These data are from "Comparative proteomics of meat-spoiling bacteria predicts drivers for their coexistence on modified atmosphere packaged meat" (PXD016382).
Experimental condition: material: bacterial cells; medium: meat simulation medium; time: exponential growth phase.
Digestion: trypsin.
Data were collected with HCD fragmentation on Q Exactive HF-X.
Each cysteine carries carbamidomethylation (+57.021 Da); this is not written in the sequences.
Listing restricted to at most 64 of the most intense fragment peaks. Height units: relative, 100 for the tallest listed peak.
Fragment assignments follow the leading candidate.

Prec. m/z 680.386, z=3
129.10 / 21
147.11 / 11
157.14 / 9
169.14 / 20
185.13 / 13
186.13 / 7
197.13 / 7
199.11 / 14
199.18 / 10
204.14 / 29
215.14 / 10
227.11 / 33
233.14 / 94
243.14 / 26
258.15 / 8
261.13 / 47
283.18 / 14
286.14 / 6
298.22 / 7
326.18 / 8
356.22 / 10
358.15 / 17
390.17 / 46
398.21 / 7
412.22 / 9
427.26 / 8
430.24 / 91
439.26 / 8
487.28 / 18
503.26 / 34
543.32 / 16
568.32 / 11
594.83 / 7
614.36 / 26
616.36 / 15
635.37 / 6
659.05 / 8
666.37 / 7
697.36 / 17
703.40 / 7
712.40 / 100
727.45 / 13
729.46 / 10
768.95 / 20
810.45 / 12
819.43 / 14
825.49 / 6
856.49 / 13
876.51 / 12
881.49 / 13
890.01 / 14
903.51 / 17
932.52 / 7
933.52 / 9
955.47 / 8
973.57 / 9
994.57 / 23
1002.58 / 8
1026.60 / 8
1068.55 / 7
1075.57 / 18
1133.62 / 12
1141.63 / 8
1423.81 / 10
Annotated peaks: {"129.10": "y1-18", "147.11": "y1", "186.13": "y2-18", "197.13": "b2-64", "199.11": "int. PE-28", "204.14": "y2", "215.14": "int. IE-28", "227.11": "int. PE", "233.14": "a2", "243.14": "int. IE", "261.13": "b2", "283.18": "int. PGK", "286.14": "int. DGL", "326.18": "b3-64", "356.22": "int. IEL", "390.17": "b3", "398.21": "int. PGKD", "412.22": "y4-18", "430.24": "y4", "439.26": "b4-64", "503.26": "b4", "543.32": "y5", "568.32": "int. PGKDGL", "614.36": "y6", "635.37": "y12^2", "659.05": "precursor-64^3", "703.40": "y14-18^2", "712.40": "y14^2", "727.45": "y7", "768.95": "y15^2", "825.49": "y16^2", "856.49": "y8", "881.49": "b8-17", "890.01": "y17^2", "1026.60": "y10", "1141.63": "y11", "1423.81": "y14"}
Assignment: M(+15.99)IELLPGKDGLEIALPEGK
Confidence: almost certain, 99%
Other candidates: nothing close
PTMs: oxidation on M1
Intensity explained: 72%
Bonds covered: 14 of 18
Residues the ladder does not order: M1-I2, P6-G7, G10-L11, P16-E17
Likely also present: AILELGGVADVSSK/2 at m/z 679.89, with b2 185.13, b3 298.22, b4 427.26, y9 819.43, y10 932.52